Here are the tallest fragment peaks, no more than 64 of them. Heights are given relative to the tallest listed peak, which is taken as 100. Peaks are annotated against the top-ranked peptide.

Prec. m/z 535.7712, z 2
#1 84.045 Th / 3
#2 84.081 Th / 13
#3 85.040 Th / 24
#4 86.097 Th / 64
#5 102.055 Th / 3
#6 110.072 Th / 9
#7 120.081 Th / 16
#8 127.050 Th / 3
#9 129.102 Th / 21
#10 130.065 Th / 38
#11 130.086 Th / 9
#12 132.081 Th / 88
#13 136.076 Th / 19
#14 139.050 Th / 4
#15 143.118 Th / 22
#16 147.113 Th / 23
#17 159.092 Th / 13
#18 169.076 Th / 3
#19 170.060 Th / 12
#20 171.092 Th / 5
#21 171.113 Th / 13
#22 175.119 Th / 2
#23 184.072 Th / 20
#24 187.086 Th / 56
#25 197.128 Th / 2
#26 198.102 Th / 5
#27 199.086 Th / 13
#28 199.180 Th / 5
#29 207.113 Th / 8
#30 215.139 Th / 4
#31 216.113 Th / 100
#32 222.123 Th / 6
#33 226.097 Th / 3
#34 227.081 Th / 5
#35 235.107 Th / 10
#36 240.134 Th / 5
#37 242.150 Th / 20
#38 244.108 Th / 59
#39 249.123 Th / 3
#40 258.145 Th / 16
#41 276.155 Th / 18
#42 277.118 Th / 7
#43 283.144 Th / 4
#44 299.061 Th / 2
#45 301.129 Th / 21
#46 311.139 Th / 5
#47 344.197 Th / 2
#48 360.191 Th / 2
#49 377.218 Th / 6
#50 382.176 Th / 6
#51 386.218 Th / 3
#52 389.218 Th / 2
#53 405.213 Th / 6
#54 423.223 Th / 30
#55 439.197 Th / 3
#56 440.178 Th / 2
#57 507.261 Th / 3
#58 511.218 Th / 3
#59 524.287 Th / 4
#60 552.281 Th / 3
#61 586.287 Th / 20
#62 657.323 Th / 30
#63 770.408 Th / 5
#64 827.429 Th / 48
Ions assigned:
  147.113 y1
  276.155 y2
  423.223 y3
  586.287 y4
  657.323 y5
  770.408 y6
  827.429 y7
  507.261 y8^2
  244.108 b2
  301.129 b3
  129.102 y1-H2O
  130.086 y1-NH3
  258.145 y2-H2O
  405.213 y3-H2O
  226.097 b2-H2O
  216.113 a2
  143.118 int. GI-CO
  171.113 int. GI
  207.113 int. AY-CO
  235.107 int. AY
  242.150 int. GIA
  249.123 int. FE-CO
  277.118 int. FE
  283.144 int. YF-CO
  311.139 int. YF
  382.176 int. AYF
  440.178 int. YFE
  511.218 int. AYFE
  84.045 imm. E-H2O
  84.081 imm. K-NH3
  86.097 imm. L/I
  102.055 imm. E
  120.081 imm. F
  136.076 imm. Y
  159.092 imm. W
Putative IDs:
- GWGIAYFEK - 0.99
Elemental formula: C53H71N11O13; Theoretical neutral mass: 1069.5233 Da; Precursor mass error: +4.3 ppm; Matched intensity: 66%; Protein's organism: Tepidanaerobacter acetatoxydans; Precursor neutral mass: 1069.528 Da

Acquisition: Sample conditions: organism: SEM1b microbial consortium (Ruminiclostridium thermocellum, Coprothermobacter proteolyticus, Methanothermobacter thermautotrophicus and others); material: cells from culture; medium: spruce cellulose medium; time: 23 h. The sample was digested using trypsin. Recorded with HCD fragmentation (instrument: Q Exactive).